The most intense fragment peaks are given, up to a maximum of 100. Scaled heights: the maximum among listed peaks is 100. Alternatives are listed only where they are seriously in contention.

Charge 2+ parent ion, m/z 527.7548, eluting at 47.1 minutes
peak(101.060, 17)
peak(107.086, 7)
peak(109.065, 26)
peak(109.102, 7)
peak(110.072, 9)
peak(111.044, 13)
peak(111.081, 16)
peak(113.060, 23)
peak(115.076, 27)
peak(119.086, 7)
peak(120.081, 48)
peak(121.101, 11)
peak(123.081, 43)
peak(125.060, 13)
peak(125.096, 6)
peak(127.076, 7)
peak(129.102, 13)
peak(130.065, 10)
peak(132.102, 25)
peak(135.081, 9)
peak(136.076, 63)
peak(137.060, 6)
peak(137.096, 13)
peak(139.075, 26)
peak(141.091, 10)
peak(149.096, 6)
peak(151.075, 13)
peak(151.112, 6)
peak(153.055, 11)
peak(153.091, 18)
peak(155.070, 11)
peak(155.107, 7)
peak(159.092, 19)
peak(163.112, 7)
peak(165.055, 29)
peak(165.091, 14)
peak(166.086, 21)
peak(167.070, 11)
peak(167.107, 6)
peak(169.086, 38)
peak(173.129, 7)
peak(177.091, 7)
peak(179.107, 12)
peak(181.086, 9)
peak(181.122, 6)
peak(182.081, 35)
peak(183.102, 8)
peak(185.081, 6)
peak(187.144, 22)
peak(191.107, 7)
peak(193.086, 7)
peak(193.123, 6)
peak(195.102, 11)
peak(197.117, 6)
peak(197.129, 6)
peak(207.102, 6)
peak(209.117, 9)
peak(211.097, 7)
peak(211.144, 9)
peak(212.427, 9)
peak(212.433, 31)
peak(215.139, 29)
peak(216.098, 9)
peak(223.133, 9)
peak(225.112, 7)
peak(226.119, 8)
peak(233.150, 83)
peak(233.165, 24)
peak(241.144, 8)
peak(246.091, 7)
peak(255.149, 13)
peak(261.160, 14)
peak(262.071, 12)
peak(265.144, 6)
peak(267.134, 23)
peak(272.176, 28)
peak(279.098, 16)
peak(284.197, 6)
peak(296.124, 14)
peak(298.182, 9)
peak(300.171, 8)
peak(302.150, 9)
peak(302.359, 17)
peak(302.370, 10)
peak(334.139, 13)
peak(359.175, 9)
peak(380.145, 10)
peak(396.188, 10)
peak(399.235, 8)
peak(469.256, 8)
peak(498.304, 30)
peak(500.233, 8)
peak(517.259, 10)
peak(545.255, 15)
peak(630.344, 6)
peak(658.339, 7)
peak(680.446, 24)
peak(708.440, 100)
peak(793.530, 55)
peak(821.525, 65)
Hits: {"WLGGMLTNY": "80%", "other": "20%"}
Precursor neutral mass: 1053.495 Da
Annotated peaks: 182.081 = y1; 296.124 = y2; 300.171 = b2; 545.255 = b5; 658.339 = b6; 279.098 = y2-NH3; 380.145 = y3-NH3; 272.176 = a2; 517.259 = a5; 630.344 = a6; 136.076 = immonium Y; 159.092 = immonium W

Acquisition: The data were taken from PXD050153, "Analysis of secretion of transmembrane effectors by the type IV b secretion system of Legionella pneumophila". The sample under study is from Legionella pneumophila. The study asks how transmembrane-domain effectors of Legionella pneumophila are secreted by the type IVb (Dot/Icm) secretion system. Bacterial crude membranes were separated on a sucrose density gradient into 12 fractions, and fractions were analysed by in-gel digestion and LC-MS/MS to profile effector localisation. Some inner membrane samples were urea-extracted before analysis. Proteins were cut into peptides with trypsin. MS2 spectra: HCD, acquired on Q Exactive.